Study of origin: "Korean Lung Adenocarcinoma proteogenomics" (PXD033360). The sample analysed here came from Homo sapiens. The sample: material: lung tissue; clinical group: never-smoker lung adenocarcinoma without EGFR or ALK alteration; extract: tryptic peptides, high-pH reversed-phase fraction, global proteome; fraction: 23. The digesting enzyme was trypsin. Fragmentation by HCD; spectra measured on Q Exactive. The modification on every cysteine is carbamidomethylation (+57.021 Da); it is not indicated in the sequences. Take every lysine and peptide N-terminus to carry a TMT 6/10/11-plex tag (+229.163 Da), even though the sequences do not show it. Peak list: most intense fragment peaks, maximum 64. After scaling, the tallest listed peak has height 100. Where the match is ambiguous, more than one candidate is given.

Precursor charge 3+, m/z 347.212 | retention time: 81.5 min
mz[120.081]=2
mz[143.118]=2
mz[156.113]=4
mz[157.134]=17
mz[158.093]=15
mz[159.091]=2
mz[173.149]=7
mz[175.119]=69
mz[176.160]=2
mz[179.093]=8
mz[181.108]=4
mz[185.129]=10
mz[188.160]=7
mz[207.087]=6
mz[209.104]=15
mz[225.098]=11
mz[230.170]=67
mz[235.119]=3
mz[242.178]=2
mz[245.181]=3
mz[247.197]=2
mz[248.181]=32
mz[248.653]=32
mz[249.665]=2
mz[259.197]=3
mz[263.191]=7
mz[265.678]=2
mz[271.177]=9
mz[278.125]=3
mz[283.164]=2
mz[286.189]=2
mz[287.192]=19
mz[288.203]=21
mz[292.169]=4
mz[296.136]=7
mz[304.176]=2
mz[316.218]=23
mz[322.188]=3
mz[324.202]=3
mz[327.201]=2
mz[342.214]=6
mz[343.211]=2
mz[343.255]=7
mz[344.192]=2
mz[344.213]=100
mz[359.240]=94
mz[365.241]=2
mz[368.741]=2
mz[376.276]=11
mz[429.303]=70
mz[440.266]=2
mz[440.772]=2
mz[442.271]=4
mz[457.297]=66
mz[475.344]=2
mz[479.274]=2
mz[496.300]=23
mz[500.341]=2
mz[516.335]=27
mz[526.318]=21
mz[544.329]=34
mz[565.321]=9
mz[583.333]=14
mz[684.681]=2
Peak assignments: internal AL-CO (157.134); y1-NH3+ (158.093); y1+ (175.119); internal HA-CO (181.108); internal AL (185.129); internal SH-H2O (207.087); internal HA (209.104); internal SH (225.098); intact tag (230.170); y4++ (248.653); a1+ (259.197); y2-NH3+ (271.177); internal SHA-H2O (278.125); y5-H2O++ (283.164); b1+ (287.192); y2+ (288.203); y5++ (292.169); internal SHA (296.136); a2+ (316.218); internal HAL (322.188); y3-NH3+ (342.214); b2+ (344.213); y3+ (359.240); a3+ (429.303); b3+ (457.297); y4-NH3+ (479.274); y4+ (496.300); a4+ (516.335); b4-H2O+ (526.318); b4+ (544.329); y5-H2O+ (565.321); y5+ (583.333)
Candidate sequences:
1) GGLSHALR (99%)
Modifications: only the fixed ones; Theoretical neutral mass: 1038.6137 Da; Explained intensity: 86%; Backbone bonds with an ion: 7 of 7; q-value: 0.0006; Protein match: TBC1 domain family member 15 (TBC1D15, Q8TC07); Organism: Homo sapiens; Observed mass: 1038.614 Da; Stretches of unproven order: none